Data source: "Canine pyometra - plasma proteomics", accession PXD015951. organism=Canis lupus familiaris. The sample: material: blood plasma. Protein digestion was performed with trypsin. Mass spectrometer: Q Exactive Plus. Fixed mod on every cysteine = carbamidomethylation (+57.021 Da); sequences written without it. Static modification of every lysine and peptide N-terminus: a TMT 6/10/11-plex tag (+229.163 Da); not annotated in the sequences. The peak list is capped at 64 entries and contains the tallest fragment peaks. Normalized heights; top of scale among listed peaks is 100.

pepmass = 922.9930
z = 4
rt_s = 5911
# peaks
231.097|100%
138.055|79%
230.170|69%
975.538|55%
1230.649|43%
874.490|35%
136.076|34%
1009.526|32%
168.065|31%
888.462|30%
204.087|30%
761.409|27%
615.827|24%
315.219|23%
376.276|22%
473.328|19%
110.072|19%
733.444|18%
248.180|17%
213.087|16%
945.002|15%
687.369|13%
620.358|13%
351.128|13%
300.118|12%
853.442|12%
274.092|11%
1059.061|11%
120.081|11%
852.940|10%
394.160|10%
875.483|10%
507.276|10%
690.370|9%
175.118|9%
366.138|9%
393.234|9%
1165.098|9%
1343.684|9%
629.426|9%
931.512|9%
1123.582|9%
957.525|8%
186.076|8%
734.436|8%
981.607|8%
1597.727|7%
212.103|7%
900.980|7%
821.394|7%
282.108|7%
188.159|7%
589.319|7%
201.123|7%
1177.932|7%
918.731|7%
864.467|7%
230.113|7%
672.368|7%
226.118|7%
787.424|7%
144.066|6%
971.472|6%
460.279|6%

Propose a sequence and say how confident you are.
YNILPEREESPFALEVQTLPQTCDRPK
Est. probability: 99%

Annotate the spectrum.
imm. F (120.08); imm. Y (136.08); tag ion (230.17); y3^2 (315.22); y1 (376.28); b1 (393.23); y2 (473.33); b2 (507.28); y8^2 (615.83); b3 (620.36); y3 (629.43); y9^2 (672.37); b9^2 (687.37); b4 (733.44); b12^2 (852.94); b12^2 13C (853.44); b13^2 (888.46); y13^2 (900.98); parent-NH3^4 (918.73); b14^2 (945.00); y14^2 (957.53); b15^2 (1009.53); b16^2 (1059.06); b18-NH3^2 (1165.10); y8 (1230.65)